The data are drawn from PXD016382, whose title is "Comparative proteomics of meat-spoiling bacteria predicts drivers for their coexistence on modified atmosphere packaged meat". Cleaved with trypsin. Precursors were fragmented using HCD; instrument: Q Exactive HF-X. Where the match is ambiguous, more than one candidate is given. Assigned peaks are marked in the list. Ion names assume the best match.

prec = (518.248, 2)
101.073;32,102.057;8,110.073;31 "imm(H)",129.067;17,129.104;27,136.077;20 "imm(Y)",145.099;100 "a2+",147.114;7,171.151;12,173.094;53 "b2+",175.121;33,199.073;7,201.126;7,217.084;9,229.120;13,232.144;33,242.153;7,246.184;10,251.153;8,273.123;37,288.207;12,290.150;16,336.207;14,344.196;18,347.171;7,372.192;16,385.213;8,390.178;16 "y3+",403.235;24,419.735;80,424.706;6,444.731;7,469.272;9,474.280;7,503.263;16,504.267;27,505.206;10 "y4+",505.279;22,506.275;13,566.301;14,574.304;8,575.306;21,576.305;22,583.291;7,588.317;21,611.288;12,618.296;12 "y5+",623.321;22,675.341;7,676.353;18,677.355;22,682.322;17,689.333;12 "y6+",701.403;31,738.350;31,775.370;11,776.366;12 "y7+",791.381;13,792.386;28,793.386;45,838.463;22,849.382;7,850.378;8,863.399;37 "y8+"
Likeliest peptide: TASSAIDHAY (almost certain, 99%)
Mods: none | Formula: C44H66N12O17 | Explained intensity: 24% | Bond coverage: 6 of 9 | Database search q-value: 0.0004 | Protein match: Small ribosomal subunit protein bS20 (rpsT, A0AB35G214) | Measured neutral mass: 1034.481 Da | Order not fixed by the main ion series: T1-A2, H8-Y10